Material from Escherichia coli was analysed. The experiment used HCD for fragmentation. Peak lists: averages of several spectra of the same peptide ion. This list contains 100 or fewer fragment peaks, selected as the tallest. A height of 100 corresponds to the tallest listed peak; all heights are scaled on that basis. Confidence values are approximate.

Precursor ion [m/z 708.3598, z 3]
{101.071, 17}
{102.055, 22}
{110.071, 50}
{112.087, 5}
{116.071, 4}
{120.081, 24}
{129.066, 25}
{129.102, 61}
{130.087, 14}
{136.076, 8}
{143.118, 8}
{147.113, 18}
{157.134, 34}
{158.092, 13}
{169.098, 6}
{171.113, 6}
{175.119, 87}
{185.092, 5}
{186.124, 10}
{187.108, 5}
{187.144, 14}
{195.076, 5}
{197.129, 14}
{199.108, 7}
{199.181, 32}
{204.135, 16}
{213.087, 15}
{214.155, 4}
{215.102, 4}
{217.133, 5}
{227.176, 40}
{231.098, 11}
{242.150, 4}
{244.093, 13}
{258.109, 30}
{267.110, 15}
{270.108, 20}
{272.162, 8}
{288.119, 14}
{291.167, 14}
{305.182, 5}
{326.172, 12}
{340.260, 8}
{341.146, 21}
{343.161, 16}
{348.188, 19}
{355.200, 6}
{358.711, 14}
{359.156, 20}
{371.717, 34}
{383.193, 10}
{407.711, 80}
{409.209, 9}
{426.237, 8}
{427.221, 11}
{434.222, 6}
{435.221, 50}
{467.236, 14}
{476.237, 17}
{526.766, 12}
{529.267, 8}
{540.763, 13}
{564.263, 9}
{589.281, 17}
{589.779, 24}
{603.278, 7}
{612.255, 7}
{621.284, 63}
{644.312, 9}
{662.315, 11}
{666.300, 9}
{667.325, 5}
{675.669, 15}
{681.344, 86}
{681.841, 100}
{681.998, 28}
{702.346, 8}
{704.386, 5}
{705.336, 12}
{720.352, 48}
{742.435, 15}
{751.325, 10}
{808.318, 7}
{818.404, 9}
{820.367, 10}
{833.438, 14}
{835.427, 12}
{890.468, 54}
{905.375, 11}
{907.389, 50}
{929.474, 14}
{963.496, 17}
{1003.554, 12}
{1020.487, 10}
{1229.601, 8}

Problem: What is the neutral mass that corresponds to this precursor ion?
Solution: Applying (m/z − 1.00728) × 3 yields 2122.058 Da.

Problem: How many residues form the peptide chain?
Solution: 21 residues in total.

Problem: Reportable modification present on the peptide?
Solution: Yes. Mods: oxidation on M3.

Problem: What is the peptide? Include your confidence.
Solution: VSM[+15.9949]TLTEGEIRGLVGESGSGK
Certainty: 99%

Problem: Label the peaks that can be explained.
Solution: 147.113 y1; 204.135 y2; 291.167 y3; 348.188 y4; 435.221 y5; 564.263 y6; 621.284 y7; 720.352 y8; 833.438 y9; 187.108 b2; 129.102 y1-H2O; 130.087 y1-NH3; 186.124 y2-H2O; 603.278 y7-H2O; 169.098 b2-H2O; 102.055 imm(E); 112.087 imm(R-NH3)